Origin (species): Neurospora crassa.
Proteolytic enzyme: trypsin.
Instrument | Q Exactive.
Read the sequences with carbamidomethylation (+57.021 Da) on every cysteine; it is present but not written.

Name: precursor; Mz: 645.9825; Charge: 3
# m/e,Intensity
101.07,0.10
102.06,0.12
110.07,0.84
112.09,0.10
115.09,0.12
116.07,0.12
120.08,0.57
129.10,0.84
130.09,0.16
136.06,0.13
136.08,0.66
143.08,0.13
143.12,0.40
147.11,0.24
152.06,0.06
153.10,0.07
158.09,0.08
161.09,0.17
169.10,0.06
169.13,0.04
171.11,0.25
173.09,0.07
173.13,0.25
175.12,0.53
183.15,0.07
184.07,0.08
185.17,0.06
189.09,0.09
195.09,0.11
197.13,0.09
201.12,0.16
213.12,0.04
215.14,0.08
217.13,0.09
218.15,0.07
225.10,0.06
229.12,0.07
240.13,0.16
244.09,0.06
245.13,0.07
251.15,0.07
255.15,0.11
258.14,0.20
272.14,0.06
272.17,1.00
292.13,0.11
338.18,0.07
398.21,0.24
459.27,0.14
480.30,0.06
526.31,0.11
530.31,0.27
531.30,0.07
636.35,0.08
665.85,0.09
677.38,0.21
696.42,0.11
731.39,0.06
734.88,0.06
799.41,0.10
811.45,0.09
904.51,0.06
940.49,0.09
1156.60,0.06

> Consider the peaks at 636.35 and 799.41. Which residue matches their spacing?
A gap of 163.06 fits tyrosine (Y), residue mass 163.06.

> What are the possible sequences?
1. GLSLHGAYVEDGLKGS(ph)PR (almost certain)

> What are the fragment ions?
102.06 -> immonium E, 110.07 -> immonium H, 112.09 -> immonium R-NH3, 136.08 -> immonium Y, 143.12 -> a2, 153.10 -> b2-H2O, 158.09 -> y1-NH3, 171.11 -> b2, 173.13 -> int. LS-CO, 175.12 -> y1, 201.12 -> int. LS, 229.12 -> int. VE, 240.13 -> b3-H2O, 251.15 -> int. LH, 255.15 -> y2-NH3, 258.14 -> b3, 272.17 -> y2, 292.13 -> int. GAY, 338.18 -> int. SLH, 398.21 -> y4-H3PO4, 526.31 -> y5-H3PO4, 636.35 -> b7, 799.41 -> b8, 940.49 -> y9-H3PO4